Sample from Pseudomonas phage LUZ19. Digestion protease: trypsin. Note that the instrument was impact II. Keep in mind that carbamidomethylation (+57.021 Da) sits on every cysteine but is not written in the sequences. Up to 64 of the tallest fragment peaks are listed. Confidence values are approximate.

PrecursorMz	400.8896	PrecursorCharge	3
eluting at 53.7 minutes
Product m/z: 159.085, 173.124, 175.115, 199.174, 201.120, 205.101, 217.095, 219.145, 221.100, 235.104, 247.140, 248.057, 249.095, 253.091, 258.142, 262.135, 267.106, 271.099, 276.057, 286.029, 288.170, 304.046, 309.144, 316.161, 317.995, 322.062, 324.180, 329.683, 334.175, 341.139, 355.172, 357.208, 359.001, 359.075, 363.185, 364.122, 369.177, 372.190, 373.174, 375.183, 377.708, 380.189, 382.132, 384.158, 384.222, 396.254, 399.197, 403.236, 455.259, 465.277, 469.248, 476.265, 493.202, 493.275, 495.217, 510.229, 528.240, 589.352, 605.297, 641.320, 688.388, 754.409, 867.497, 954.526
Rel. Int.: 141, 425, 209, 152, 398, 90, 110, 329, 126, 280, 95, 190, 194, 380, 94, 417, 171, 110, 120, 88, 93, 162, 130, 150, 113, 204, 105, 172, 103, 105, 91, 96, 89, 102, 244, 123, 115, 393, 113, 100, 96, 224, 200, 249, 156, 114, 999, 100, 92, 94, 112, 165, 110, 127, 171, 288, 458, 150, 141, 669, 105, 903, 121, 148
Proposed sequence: VFSLLLEHDK, 99%
PTMs: none
Elemental formula: C56H89N13O16
Calculated mass: 1199.6550 Da
Mass error: -6.7 ppm
Matched intensity: 42%
Backbone bonds with an ion: 7 of 9
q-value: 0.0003
Protein match: Major capsid protein (gp32, A9J7B7)
Protein positions: 204-213
Taxon: Pseudomonas phage
Precursor neutral mass: 1199.647 Da
Ions assigned:
262.14 → y2
399.20 → y3
528.24 → y4
641.32 → y5
754.41 → y6
377.71 → y6++
867.50 → y7
954.53 → y8
247.14 → b2
334.18 → b3
510.23 → y4-H2O
469.25 → y8-NH3++
316.16 → b3-H2O
364.12 → internal EHD-H2O
380.19 → internal LEH
382.13 → internal EHD
493.28 → internal LLEH
495.22 → internal LEHD